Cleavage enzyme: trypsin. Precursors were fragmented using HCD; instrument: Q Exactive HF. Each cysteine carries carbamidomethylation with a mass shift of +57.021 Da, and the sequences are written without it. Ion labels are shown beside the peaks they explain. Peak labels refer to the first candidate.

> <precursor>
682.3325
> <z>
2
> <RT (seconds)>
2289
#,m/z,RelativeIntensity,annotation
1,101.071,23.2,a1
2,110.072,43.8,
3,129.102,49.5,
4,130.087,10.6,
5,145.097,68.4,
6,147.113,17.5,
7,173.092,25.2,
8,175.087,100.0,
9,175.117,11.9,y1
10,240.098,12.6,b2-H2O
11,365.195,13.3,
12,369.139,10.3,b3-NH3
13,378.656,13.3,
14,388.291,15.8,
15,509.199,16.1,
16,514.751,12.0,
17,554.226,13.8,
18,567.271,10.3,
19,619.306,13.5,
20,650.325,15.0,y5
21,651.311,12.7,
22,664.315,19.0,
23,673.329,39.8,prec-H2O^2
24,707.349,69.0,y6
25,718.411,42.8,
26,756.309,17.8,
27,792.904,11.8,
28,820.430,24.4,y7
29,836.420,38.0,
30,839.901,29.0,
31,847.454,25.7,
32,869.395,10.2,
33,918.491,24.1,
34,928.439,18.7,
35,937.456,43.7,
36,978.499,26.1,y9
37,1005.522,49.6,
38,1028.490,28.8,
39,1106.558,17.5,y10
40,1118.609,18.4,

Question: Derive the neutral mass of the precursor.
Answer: (m/z − 1.00728) × 2 = 1362.650 Da.

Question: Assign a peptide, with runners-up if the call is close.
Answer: QEQGTIGPNTYR
Assignment confidence: secure, 99%
Lower-ranked matches: none in contention

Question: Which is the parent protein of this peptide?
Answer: Gylcosyl hydrolase 115 C-terminal domain-containing protein (PBR_1604, D8DVJ8), residues 194 to 205.

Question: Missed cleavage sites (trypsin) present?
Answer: None were missed.

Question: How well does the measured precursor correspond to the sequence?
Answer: Theoretical m/z = 682.3337, thus error = -1.7 ppm.